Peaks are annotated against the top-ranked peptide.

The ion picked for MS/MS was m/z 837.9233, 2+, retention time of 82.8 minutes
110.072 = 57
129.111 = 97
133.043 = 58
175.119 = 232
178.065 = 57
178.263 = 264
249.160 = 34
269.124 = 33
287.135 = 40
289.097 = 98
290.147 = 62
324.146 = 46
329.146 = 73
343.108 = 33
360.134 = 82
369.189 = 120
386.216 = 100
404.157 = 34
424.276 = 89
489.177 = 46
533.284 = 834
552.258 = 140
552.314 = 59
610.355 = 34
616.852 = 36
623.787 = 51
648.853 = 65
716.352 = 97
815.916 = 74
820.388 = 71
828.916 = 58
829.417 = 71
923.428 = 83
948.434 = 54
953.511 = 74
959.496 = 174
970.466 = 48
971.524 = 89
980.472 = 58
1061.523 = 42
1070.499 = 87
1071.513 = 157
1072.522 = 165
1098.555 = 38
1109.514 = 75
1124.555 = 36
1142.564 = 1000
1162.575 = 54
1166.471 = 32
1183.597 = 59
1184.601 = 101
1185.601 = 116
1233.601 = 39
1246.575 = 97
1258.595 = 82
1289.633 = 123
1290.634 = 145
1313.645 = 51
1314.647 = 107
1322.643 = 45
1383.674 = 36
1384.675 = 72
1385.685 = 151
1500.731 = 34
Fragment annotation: 1142.564 -> b11 | 533.284 -> y5 | 175.119 -> y1 | 959.496 -> y9 | 1290.634 -> b12 isotope | 1289.633 -> b12 | 369.189 -> y4-NH3 | 386.216 -> y4 | 716.352 -> b7 | 1258.595 -> y11-NH3 | 829.417 -> prec-NH3++ | 133.043 -> immonium C(cam) | 828.916 -> prec-H2O++ | 287.135 -> b4 | 1124.555 -> b11-H2O | 1500.731 -> b15 | 269.124 -> b4-H2O
Best match: AGGTIC[+57.0215]RPITDFPGGR, 0.90
Theoretical neutral mass: 1673.8308 Da
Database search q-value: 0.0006
Protein: Glyoxalase protein (RHE_CH02471, Q2K7D8)
Location: 86-101
Residues whose order the peaks leave open: A1-T4, I5-R7, P8-D11, P13-G15
Likely co-fragmented peptide: C[+57.0215]QAEITTNSDYTIR (2+), giving 289.097 -> b2 | 360.134 -> b3 | 489.177 -> b4 | 552.314 -> y4 | 1183.597 -> y10 | 1383.674 -> y12

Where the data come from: The sample analysed here came from Rhizobium etli CFN 42. Sample conditions: strain: CFN42; material: free-living cells; setting: free-living culture; time: 6 h growth; medium: minimal medium with ammonium chloride and succinate. Protease for the digest: trypsin. Fragmentation by HCD; spectra measured on LTQ.